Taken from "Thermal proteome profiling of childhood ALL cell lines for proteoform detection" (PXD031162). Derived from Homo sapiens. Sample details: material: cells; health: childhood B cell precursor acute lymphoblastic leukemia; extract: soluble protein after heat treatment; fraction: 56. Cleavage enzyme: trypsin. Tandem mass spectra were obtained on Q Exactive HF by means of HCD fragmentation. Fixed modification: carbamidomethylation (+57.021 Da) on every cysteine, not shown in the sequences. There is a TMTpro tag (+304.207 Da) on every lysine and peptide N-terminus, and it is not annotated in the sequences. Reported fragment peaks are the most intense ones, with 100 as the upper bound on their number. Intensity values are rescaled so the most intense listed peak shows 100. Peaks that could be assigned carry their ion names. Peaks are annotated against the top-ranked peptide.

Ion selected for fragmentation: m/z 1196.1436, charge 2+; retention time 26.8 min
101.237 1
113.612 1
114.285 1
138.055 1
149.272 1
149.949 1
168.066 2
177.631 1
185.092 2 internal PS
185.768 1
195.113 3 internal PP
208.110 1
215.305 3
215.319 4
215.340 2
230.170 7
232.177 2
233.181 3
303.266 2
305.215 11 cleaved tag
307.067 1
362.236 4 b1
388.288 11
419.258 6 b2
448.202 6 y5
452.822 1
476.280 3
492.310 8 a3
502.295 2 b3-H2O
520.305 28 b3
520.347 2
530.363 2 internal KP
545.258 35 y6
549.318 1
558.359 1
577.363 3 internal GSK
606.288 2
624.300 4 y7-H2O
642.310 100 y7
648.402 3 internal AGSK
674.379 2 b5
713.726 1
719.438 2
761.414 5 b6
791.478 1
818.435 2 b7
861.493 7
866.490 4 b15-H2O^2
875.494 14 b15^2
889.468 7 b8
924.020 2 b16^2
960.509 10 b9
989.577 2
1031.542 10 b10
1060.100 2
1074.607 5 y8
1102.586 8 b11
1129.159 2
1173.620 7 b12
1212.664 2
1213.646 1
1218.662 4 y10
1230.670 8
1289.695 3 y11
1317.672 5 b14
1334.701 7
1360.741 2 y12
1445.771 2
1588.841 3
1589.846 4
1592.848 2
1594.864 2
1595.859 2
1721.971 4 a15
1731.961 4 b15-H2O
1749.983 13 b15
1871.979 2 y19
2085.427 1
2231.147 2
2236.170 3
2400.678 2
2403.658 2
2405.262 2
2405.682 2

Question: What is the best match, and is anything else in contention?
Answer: GGTPGSGAAAAAGSKPPPSSSA - 99%

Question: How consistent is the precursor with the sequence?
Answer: Error in ppm: +1.7 (calculated m/z 1196.1416).

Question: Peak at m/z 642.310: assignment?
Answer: It is y7 at m/z 642.310: the last 7 residues (PPPSSSA), charge 1+.

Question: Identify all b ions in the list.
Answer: b1, b2, b3, b5, b6, b7, b8, b9, b10, b11, b12, b14, b15 and b16.

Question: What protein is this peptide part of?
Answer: AT-rich interactive domain-containing protein 1A (ARID1A, O14497), residues 236 to 257.